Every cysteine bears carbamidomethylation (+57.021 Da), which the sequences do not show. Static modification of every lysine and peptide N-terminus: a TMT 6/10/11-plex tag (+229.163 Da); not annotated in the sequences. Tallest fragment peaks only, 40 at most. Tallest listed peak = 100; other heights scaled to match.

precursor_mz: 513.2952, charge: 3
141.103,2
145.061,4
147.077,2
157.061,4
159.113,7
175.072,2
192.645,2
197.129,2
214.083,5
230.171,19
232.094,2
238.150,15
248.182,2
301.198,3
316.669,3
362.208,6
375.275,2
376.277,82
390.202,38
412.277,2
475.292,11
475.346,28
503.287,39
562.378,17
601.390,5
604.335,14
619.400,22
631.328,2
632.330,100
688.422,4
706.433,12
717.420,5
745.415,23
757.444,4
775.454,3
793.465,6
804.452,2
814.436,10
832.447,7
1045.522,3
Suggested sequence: CIELSSGSVK (99%)
Mass error: +3.3 ppm
Matched intensity: 92%
Bonds covered: 9 of 9
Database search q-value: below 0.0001
Protein's organism: Mus musculus
Precursor neutral mass: 1536.864 Da
Matched peaks:
m/z 145.061: internal SG
m/z 147.077: internal SS-CO
m/z 157.061: internal SS-H2O
m/z 175.072: internal SS
m/z 214.083: internal SSG-H2O
m/z 230.171: intact tag
m/z 232.094: internal SSG
m/z 301.198: y4-H2O 2+
m/z 362.208: a1
m/z 376.277: y1
m/z 390.202: b1
m/z 475.292: a2
m/z 475.346: y2
m/z 503.287: b2
m/z 562.378: y3
m/z 601.390: y4-H2O
m/z 604.335: a3
m/z 619.400: y4
m/z 632.330: b3
m/z 688.422: y5-H2O
m/z 706.433: y5
m/z 717.420: a4
m/z 745.415: b4
m/z 775.454: y6-H2O
m/z 793.465: y6
m/z 804.452: a5
m/z 814.436: b5-H2O
m/z 832.447: b5
m/z 1045.522: b8-H2O

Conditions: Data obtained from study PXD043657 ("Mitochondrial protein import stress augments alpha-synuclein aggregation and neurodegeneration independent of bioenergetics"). The sample was obtained from Mus musculus. Experimental condition: material: spinal cord, Triton X-100 insoluble fraction; extract: 0.5% Triton X-100 insoluble fraction. The protein sample was treated with trypsin for digestion. What were the spectra measured on? Orbitrap Fusion Lumos.